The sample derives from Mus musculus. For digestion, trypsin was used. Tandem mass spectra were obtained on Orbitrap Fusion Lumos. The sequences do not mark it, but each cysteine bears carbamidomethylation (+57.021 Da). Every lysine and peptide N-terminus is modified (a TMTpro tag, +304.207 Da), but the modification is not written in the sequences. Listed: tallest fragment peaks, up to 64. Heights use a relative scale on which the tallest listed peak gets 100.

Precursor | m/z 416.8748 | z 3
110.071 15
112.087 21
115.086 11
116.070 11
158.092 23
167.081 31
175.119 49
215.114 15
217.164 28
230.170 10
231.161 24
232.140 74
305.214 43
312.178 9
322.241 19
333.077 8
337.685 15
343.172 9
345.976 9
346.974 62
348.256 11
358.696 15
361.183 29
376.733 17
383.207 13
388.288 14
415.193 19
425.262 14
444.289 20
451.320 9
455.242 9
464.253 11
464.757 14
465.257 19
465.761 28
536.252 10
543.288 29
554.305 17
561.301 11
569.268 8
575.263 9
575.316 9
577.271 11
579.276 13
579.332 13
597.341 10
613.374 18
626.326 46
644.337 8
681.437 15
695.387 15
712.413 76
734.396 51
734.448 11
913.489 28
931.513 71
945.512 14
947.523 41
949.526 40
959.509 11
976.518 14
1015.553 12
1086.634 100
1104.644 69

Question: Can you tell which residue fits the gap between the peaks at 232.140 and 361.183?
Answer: Gap of 129.043 observed, consistent with residue mass 129.043 for glutamate (E).

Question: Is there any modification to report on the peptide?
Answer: Yep: oxidation on M2 and phosphorylation on S3.

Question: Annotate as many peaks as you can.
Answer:
- imm(R-NH3), 112.087
- y1-NH3, 158.092
- y1, 175.119
- y2-NH3, 215.114
- b1++, 231.161
- y2, 232.140
- tag ion, 305.214
- y3-H2O, 343.172
- y3, 361.183
- y5-H3PO4, 543.288
- b6-H3PO4, 976.518

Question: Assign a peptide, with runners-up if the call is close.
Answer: {"RM(+15.99)S(+79.97)LEGR": "99%"}

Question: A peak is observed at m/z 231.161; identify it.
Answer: The ion at m/z 231.161 is b1++, corresponding to the first residue (R), charge 2+.

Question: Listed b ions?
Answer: b1.

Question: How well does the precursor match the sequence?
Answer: With a calculated m/z of 416.8745, the error comes to +0.6 ppm.